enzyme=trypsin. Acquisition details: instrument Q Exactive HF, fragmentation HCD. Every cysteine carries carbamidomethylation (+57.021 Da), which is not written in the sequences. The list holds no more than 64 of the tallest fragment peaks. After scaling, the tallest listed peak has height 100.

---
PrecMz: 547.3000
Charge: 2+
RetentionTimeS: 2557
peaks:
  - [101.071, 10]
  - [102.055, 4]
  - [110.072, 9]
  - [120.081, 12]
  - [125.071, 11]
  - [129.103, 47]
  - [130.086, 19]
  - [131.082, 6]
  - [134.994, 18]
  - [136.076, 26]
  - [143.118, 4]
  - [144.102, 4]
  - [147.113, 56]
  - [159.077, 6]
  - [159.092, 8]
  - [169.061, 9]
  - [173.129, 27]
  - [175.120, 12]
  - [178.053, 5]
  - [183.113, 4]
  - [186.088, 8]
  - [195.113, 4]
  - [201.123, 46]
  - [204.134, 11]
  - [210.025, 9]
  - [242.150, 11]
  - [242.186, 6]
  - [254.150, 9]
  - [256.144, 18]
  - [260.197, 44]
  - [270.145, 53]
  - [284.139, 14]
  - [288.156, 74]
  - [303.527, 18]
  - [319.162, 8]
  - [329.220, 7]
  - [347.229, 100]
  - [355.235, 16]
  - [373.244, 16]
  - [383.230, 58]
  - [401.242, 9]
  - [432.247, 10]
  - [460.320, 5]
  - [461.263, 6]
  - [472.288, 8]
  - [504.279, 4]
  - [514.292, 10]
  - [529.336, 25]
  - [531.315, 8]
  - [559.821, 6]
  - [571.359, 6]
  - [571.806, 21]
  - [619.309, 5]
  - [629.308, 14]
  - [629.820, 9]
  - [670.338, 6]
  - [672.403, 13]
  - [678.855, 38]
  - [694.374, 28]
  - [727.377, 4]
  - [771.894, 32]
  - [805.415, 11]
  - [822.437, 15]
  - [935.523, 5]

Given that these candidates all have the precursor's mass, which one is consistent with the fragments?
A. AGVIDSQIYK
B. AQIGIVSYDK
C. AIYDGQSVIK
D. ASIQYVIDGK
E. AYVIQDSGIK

Selected: D, ASIQYVIDGK. Looking at matched b and y ions, we get 1 for A, 1 for B, 2 for C, 9 for D and 2 for E.

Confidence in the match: 99%
Fragment matches:
m/z 101.071: Imm-Q
m/z 129.103: y1-H2O
m/z 130.086: y1-NH3
m/z 131.082: a2
m/z 136.076: Imm-Y
m/z 147.113: y1
m/z 159.077: b2
m/z 204.134: y2
m/z 254.150: b3-H2O
m/z 319.162: y3
m/z 432.247: y4
m/z 504.279: IQYV internal
m/z 514.292: y5-NH3
m/z 531.315: y5
m/z 694.374: y6
m/z 805.415: y7-NH3
m/z 822.437: y7
m/z 935.523: y8